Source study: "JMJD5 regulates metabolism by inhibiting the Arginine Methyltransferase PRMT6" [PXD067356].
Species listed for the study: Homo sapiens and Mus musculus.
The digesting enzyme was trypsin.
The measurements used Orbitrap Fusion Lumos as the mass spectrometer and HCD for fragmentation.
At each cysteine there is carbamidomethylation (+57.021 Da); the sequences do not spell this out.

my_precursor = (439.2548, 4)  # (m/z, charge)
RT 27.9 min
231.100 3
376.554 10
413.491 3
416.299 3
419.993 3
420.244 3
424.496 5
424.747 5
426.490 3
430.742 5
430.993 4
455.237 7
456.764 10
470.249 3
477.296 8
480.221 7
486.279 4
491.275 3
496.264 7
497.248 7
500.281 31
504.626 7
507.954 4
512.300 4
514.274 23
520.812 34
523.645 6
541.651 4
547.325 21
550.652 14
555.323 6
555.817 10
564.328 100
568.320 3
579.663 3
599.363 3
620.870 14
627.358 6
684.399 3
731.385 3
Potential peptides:
* NARATLSSIRHMIRK 0.99
Formula: C73H132N28O20S
Monoisotopic mass: 1752.9893 Da
Precursor error: +0.4 ppm
Intensity explained: 67%
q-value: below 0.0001
Order taken from the database: R3-T5, I9-R10, H11-M12, I13-K15
Assignments:
231.100 3 = ?
376.554 10 = y9^3
413.491 3 = ?
416.299 3 = y3
419.993 3 = ?
420.244 3 = ?
424.496 5 = ?
424.747 5 = ?
426.490 3 = ?
430.742 5 = ?
430.993 4 = ?
455.237 7 = ?
456.764 10 = ?
470.249 3 = ?
477.296 8 = y7^2
480.221 7 = ?
486.279 4 = a5
491.275 3 = ?
496.264 7 = b5-18
497.248 7 = b5-17
500.281 31 = ?
504.626 7 = ?
507.954 4 = ?
512.300 4 = y8-17^2
514.274 23 = b5
520.812 34 = y8^2
523.645 6 = y13^3
541.651 4 = ?
547.325 21 = y14^3
550.652 14 = ?
555.323 6 = y9-18^2
555.817 10 = y9-17^2
564.328 100 = y9^2
568.320 3 = ?
579.663 3 = ?
599.363 3 = a6
620.870 14 = y10^2
627.358 6 = b6
684.399 3 = y5
731.385 3 = ?